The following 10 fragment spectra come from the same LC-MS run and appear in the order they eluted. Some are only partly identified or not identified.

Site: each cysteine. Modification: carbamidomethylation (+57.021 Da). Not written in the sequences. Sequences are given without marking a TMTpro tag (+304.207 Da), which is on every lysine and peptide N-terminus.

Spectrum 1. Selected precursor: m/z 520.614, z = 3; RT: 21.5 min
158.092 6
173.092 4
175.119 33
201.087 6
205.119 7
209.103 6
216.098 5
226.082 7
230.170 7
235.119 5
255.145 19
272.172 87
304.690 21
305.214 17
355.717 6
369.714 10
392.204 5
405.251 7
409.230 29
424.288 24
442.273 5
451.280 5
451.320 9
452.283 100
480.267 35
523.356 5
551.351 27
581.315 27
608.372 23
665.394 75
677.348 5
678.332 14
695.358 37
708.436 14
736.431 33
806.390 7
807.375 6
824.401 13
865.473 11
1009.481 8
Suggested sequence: FVGGAENTAHPR
Posterior probability: 99%
Could also be: nothing close
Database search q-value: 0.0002
Protein: Insulin-like growth factor-binding protein 5 (Igfbp5, P24594)
Residues whose order the peaks leave open: none
Explained peaks: 175.119 y1; 272.172 y2; 409.230 y3; 205.119 y3 2+; 480.267 y4; 581.315 y5; 695.358 y6; 824.401 y7; 1009.481 y10; 452.283 b1; 551.351 b2; 608.372 b3; 665.394 b4; 736.431 b5; 865.473 b6; 158.092 y1-NH3; 255.145 y2-NH3; 392.204 y3-NH3; 677.348 y6-H2O; 678.332 y6-NH3; 806.390 y7-H2O; 807.375 y7-NH3; 424.288 a1; 523.356 a2; 708.436 a5; 173.092 int(TA); 201.087 int(AE); 209.103 int(AH); 216.098 int(NT); 235.119 int(HP); 305.214 tag ion

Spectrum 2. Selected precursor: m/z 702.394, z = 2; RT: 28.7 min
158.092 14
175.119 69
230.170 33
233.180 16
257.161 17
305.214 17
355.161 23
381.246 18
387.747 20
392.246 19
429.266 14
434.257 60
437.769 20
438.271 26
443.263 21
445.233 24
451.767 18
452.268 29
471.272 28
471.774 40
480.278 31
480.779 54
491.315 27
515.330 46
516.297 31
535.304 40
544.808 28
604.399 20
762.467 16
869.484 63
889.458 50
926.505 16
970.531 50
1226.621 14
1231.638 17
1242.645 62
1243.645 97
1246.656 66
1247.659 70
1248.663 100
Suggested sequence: ETPAGEVAAVR
Posterior probability: 90%
Could also be: nothing close
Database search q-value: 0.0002
Protein: Adhesion G protein-coupled receptor B1 (Adgrb1, C0HL12)
Residues whose order the peaks leave open: P3-E6, V7-V10
Explained peaks: 175.119 y1; 515.330 y5; 869.484 y9; 970.531 y10; 434.257 b1; 535.304 b2; 889.458 b6; 158.092 y1-NH3; 257.161 y2-NH3; 355.161 int(PAGE); 305.214 tag ion

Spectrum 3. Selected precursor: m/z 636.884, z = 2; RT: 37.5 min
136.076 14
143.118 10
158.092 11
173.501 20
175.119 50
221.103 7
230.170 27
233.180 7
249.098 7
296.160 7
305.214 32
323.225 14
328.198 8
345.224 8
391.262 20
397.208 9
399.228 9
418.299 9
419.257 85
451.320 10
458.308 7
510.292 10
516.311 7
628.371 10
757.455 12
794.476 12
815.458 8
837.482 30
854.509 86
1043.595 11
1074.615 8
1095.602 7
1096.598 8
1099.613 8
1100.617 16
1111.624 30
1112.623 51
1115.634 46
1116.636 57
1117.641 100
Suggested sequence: NPPTTIGLR
Posterior probability: 99%
Could also be: nothing close
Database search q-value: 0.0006
Protein: Telomeric repeat-binding factor (Terf2, D3ZJF7)
Residues whose order the peaks leave open: P3-T5, G7-L8
Explained peaks: 175.119 y1; 345.224 y3; 458.308 y4; 757.455 y7; 854.509 y8; 419.257 b1; 516.311 b2; 815.458 b5; 158.092 y1-NH3; 328.198 y3-NH3; 837.482 y8-NH3; 391.262 a1; 628.371 precursor-NH3 2+; 296.160 int(PPT); 397.208 int(PPTT); 510.292 int(PPTTI); 305.214 tag ion

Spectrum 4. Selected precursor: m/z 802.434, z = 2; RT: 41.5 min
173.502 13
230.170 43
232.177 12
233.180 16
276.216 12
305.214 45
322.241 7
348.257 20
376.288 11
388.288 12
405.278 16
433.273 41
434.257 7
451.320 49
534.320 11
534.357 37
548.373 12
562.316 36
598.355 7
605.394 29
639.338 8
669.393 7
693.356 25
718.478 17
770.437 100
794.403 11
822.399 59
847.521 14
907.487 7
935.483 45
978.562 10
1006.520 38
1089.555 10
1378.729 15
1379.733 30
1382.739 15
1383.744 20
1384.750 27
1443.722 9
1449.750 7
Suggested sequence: QEMELAM[Oxidation]K
Posterior probability: 99%
Could also be: nothing close
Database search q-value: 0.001
Residues whose order the peaks leave open: none
Explained peaks: 451.320 y1; 598.355 y2; 669.393 y3; 433.273 b1; 562.316 b2; 693.356 b3; 822.399 b4; 935.483 b5; 1006.520 b6; 534.357 y2-CH4SO; 605.394 y3-CH4SO; 718.478 y4-CH4SO; 847.521 y5-CH4SO; 978.562 y6-CH4SO; 1089.555 b7-CH4SO; 405.278 a1; 534.320 a2; 794.403 a4; 907.487 a5; 770.437 precursor-CH4SO 2+; 305.214 tag ion

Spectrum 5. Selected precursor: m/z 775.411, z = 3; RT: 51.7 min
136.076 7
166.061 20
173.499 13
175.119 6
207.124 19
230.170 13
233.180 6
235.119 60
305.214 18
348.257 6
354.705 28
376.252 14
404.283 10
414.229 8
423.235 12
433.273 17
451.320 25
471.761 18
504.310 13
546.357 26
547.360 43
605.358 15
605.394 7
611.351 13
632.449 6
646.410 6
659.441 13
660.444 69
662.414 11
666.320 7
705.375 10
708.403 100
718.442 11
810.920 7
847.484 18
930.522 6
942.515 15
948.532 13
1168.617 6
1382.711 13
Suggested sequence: AQTLETYGVDPHPCK
Posterior probability: 99%
Could also be: nothing close
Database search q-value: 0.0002
Protein: FERM domain containing 5 (Frmd5, A0ABK0LPZ1)
Residues whose order the peaks leave open: Y7-G8, V9-D10
Explained peaks: 451.320 y1; 611.351 y2; 708.403 y3; 354.705 y3 2+; 423.235 y4 2+; 942.515 y5; 471.761 y5 2+; 376.252 b1; 504.310 b2; 605.358 b3; 718.442 b4; 847.484 b5; 948.532 b6; 1168.617 b8; 1382.711 b10; 930.522 b6-H2O; 348.257 a1; 207.124 int(PH-CO); 235.119 int(PH); 136.076 imm Y; 305.214 tag ion

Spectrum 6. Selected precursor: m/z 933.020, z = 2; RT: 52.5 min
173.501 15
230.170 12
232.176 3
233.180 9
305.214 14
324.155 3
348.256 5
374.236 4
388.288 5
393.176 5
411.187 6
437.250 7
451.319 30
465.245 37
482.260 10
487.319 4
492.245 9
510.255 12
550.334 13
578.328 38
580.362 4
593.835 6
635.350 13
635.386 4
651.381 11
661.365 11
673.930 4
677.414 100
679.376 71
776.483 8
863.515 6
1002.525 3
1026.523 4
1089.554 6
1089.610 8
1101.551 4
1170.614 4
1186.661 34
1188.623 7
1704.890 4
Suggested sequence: CLTPPESVPEK
Posterior probability: 99%
Could also be: nothing close
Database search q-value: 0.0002
Protein: N-acetylgalactosamine-6-sulfatase (Galns, Q32KJ6)
Residues whose order the peaks leave open: P5-E6
Explained peaks: 451.319 y1; 580.362 y2; 677.414 y3; 776.483 y4; 863.515 y5; 1089.610 y7; 1186.661 y8; 593.835 y8 2+; 465.245 b1; 578.328 b2; 679.376 b3; 1002.525 b6; 1089.554 b7; 1188.623 b8; 635.350 y9-H2O 2+; 661.365 b3-H2O; 1170.614 b8-H2O; 437.250 a1; 550.334 a2; 651.381 a3; 324.155 int(PPE); 411.187 int(PPES); 510.255 int(PPESV); 305.214 tag ion

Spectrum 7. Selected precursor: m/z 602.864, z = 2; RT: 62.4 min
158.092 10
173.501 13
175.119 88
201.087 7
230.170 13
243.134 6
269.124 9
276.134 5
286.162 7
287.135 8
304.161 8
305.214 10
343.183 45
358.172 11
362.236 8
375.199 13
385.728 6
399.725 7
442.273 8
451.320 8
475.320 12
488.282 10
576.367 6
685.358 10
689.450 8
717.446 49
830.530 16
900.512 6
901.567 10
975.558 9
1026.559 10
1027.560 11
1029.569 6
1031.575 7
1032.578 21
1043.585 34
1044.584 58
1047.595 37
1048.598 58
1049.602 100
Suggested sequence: GLEILAER
Posterior probability: 99%
Could also be: nothing close
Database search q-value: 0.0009
Protein: Negative regulator of ubiquitin-like proteins 1 (Nub1, A0ABK0LZ87)
Residues whose order the peaks leave open: E3-I4
Explained peaks: 175.119 y1; 304.161 y2; 375.199 y3; 488.282 y4; 362.236 b1; 475.320 b2; 717.446 b4; 830.530 b5; 901.567 b6; 158.092 y1-NH3; 287.135 y2-NH3; 358.172 y3-NH3; 576.367 a3; 689.450 a4; 305.214 tag ion

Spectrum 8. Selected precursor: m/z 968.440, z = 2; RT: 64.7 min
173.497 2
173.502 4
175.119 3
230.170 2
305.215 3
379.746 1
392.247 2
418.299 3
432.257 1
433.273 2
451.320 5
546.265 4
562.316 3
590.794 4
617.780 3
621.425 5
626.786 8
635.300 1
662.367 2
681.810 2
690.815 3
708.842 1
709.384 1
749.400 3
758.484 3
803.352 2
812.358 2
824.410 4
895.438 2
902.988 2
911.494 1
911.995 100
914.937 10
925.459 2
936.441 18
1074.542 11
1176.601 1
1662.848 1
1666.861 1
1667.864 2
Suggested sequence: LEDFM[Oxidation]STMDANGER
Posterior probability: 65%
Could also be: LEDFMSTM[Oxidation]DANGER (25%)
Protein: Spectrin beta chain, non-erythrocytic 2 (Sptbn2, Q9QWN8)
Explained peaks for the first candidate: 175.119 y1; 546.265 y5; 418.299 b1; 662.367 b3; 936.441 precursor-CH4SO 2+; 305.215 tag ion

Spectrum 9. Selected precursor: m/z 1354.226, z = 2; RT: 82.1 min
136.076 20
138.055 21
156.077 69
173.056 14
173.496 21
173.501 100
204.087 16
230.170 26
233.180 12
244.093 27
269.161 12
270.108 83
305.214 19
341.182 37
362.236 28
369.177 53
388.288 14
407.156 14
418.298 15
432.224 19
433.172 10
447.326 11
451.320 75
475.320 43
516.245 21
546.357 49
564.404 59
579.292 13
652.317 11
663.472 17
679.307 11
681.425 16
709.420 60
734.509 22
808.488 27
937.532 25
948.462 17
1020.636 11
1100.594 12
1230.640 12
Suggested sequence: GLAYVEYENESQASQAVLK
Posterior probability: 99%
Could also be: nothing close
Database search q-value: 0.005
Protein: Spliceosome associated factor 3, U4/U6 recycling protein (Sart3, D3ZAS8)
Residues whose order the peaks leave open: E8-Q12, A13-Q15
Explained peaks: 451.320 y1; 564.404 y2; 663.472 y3; 734.509 y4; 1020.636 y7; 362.236 b1; 475.320 b2; 546.357 b3; 709.420 b4; 808.488 b5; 937.532 b6; 1100.594 b7; 447.326 a2; 681.425 a4; 244.093 int(EN); 407.156 int(YEN); 136.076 imm Y; 305.214 tag ion

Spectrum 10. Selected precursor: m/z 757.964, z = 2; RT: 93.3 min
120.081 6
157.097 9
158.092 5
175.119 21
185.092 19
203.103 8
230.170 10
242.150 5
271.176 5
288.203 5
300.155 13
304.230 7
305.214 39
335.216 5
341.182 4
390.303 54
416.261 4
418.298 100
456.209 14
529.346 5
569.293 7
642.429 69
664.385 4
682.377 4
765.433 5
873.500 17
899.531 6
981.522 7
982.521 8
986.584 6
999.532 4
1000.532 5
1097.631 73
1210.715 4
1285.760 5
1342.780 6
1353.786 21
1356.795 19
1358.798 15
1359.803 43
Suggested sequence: LPTAADLLQIR
Posterior probability: 99%
Could also be: nothing close
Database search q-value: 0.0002
Residues whose order the peaks leave open: P2-T3, A4-D6
Explained peaks: 175.119 y1; 288.203 y2; 416.261 y3; 529.346 y4; 642.429 y5; 899.531 y8; 1097.631 y10; 418.298 b1; 873.500 b6; 986.584 b7; 158.092 y1-NH3; 271.176 y2-NH3; 390.303 a1; 242.150 int(LQ); 300.155 int(ADL); 341.182 int(PTAA); 456.209 int(PTAAD); 569.293 int(PTAADL); 305.214 tag ion

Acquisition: The sample is from Rattus norvegicus. The sample: material: whole brain. The proteins had been digested by trypsin. MS2 spectra: HCD, acquired on Orbitrap Fusion.